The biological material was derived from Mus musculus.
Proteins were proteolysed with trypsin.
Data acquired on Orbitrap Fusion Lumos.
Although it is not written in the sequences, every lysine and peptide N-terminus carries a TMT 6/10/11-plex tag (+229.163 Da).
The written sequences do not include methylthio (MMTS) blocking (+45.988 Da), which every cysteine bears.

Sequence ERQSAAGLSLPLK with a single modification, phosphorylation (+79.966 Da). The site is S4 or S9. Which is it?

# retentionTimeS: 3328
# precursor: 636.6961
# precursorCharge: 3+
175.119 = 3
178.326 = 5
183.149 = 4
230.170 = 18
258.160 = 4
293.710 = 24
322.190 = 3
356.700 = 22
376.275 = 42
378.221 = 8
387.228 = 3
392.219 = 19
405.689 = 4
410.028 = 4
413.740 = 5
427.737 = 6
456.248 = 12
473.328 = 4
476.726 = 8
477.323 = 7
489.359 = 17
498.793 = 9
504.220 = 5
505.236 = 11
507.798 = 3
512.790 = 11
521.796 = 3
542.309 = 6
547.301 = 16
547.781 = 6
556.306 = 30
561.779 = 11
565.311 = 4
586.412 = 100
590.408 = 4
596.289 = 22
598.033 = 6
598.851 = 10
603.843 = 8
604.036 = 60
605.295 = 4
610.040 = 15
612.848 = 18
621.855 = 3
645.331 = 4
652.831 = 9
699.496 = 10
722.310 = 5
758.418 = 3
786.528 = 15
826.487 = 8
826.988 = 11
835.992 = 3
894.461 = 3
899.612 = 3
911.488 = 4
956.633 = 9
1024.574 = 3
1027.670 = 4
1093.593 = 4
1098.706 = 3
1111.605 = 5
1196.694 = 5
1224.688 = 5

The evidence from b7^2 at 505.236, b8^2 at 561.779 and y5 at 786.528 fits S4 and not S9. Assigned site S4: ERQS(+79.97)AAGLSLPLK.

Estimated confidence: firm, 99%
Explained peaks:
* 376.275 = y1
* 489.359 = y2
* 586.412 = y3
* 293.710 = y3^2
* 699.496 = y4
* 786.528 = y5
* 899.612 = y6
* 956.633 = y7
* 1027.670 = y8
* 1098.706 = y9
* 258.160 = b2^2
* 322.190 = b3^2
* 405.689 = b4^2
* 476.726 = b6^2
* 505.236 = b7^2
* 561.779 = b8^2
* 605.295 = b9^2
* 356.700 = b4-H3PO4^2
* 392.219 = b5-H3PO4^2
* 427.737 = b6-H3PO4^2
* 911.488 = b7-H3PO4
* 456.248 = b7-H3PO4^2
* 1024.574 = b8-H3PO4
* 512.790 = b8-H3PO4^2
* 1111.605 = b9-H3PO4
* 556.306 = b9-H3PO4^2
* 596.289 = b9-H2O^2
* 1224.688 = b10-H3PO4
* 612.848 = b10-H3PO4^2
* 652.831 = b10-H2O^2
* 604.036 = precursor-H3PO4^3
* 230.170 = cleaved tag